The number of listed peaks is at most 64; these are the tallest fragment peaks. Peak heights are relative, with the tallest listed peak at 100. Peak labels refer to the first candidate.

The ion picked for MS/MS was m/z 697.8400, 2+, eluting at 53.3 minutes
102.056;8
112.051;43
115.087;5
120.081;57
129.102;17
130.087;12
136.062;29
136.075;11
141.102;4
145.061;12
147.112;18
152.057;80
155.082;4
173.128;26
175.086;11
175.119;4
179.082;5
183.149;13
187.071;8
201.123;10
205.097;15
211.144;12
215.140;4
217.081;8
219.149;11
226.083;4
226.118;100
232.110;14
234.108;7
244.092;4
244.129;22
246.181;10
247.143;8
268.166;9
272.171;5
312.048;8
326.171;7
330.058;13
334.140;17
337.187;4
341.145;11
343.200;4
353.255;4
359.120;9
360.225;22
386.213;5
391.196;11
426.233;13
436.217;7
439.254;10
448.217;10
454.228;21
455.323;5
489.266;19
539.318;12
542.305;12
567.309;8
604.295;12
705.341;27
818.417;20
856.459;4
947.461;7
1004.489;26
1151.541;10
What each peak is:
102.056 imm(E)
120.081 imm(F)
129.102 y1-H2O
130.087 y1-NH3
145.061 b1
147.112 y1
187.071 int(GE)
205.097 int(FG)
215.140 int(LT)
217.081 int(TD)
219.149 int(VF-CO)
226.083 int(EN-H2O)
226.118 b2-H2O
244.092 int(EN)
244.129 b2
246.181 y2
247.143 int(VF)
334.140 int(FGE)
343.200 y3-NH3
359.120 int(DEN)
360.225 y3
391.196 b3
448.217 b4
489.266 y4
604.295 y5
705.341 y6
818.417 y7
947.461 y8
1004.489 y9
1151.541 y10
Candidate: (+43.01)-TVFGELTDENVK
P(correct): 0.90
Chemical formula: C60H95N15O23; Theoretical neutral mass: 1393.6725 Da; Error: -5.1 ppm; Explained intensity: 54%; Observed mass: 1393.665 Da; Residues whose order the peaks leave open: none

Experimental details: organism=Homo sapiens. The sample: material: lung tissue; clinical group: lung squamous cell carcinoma tumor; method: label-free LC-MS/MS, Q Exactive, basic reversed-phase fractionation; fraction: bRPLC fraction 05. Precursors were fragmented using HCD.